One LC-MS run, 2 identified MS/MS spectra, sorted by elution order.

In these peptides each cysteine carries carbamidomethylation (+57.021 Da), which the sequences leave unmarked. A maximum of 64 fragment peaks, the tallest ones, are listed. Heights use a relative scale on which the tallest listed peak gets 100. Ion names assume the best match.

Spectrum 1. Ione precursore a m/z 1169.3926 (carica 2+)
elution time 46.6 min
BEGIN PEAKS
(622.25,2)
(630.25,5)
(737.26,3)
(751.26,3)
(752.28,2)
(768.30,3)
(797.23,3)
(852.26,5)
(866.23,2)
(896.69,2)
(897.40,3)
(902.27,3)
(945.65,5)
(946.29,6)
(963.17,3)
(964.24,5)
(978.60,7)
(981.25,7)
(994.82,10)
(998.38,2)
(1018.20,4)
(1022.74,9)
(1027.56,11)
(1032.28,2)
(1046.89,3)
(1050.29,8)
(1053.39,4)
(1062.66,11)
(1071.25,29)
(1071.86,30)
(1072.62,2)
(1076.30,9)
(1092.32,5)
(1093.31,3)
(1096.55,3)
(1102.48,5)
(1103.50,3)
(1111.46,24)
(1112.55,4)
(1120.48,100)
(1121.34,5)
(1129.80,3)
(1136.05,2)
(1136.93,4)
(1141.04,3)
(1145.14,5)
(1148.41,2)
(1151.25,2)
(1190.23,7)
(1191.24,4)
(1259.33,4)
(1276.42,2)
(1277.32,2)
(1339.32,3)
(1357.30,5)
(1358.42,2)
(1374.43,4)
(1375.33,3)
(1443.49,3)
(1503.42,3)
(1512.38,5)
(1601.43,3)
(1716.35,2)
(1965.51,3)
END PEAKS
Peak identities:
  630.25 y5
  797.23 y6
  1093.31 y8
  1601.43 y12
  1716.35 y13
  994.82 y16++
  622.25 b6
  737.26 b7
  852.26 b8
  981.25 b9
  1148.41 b10
  1374.43 b12
  866.23 y7-H3PO4
  1092.32 y9-H3PO4
  1259.33 y10-H3PO4
  1339.32 y10-H2O
  1503.42 y12-H3PO4
  902.27 y15-H3PO4++
  1027.56 y17-H3PO4++
  1050.29 b10-H3PO4
  1276.42 b12-H3PO4
  1443.49 b13-H3PO4
  1965.51 b17-H3PO4
  1076.30 y8-NH3 or y17++
  1120.48 prec-H3PO4++
  1277.32 b12-H3PO4 M+1
  1375.33 b12 M+1
Top hit: SVYSGQDDES[Phospho]PES[Phospho]S[Phospho]PEEQK (confident, 99%)
Matched intensity: 48%; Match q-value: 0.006; Observed mass: 2336.771 Da

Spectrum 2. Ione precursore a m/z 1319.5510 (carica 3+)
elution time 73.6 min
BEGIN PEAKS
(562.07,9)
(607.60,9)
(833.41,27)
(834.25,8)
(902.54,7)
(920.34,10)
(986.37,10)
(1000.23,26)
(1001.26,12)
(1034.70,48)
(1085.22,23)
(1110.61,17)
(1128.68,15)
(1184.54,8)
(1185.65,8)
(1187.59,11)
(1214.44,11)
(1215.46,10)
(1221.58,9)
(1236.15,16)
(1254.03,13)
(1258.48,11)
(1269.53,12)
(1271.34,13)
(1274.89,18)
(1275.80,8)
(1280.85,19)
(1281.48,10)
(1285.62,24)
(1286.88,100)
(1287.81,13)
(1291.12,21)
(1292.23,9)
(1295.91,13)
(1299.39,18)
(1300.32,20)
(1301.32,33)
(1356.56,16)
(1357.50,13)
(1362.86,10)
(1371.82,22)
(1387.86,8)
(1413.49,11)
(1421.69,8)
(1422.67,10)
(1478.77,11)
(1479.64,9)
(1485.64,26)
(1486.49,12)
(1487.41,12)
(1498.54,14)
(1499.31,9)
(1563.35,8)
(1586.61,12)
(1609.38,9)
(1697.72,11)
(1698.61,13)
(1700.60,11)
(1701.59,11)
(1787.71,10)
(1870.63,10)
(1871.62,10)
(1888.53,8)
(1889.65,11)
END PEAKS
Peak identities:
  833.41 y7
  1000.23 y8
  1184.54 y10
  1299.39 y11
  1498.54 y13
  1034.70 y18++
  1085.22 y19++
  1128.68 y20++
  1236.15 y22++
  1371.82 y25++
  1697.72 y31++
  562.07 b5
  986.37 b9
  1214.44 b11
  1285.62 b12
  1356.56 b13
  1586.61 b15
  1700.60 b16
  1787.71 b17
  1888.53 b18
  1478.77 b28++
  902.54 y8-H3PO4
  1281.48 y11-H2O
  1187.59 b12-H3PO4
  1258.48 b13-H3PO4
  1387.86 b14-H3PO4
  1485.64 b14 or y27++
  1286.88 prec-H3PO4+++
  834.25 y7 M+1
  1001.26 y8 M+1
  1215.46 b11 M+1
  1357.50 b13 M+1
  1701.59 b16 M+1
  1889.65 b18 M+1
Top hit: APS[Phospho]PEPPTEEVAAETNSTPDDLEAQDALS[Phospho]PETTEEK selected as M+1 (probable, 85%)
Matched intensity: 61%; Observed mass: 3955.631 Da (M+1 peak)

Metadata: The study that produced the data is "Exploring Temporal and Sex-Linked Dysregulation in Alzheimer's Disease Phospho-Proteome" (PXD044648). The sample was prepared from Mus musculus. Sample conditions: material: hippocampus; time: 9 months of age; extract: TiO2-enriched phosphopeptides. Proteolytic enzyme: trypsin. Fragmentation by CID; spectra measured on LTQ Orbitrap Elite. The fragment scans are low resolution (about ±0.5 m/z).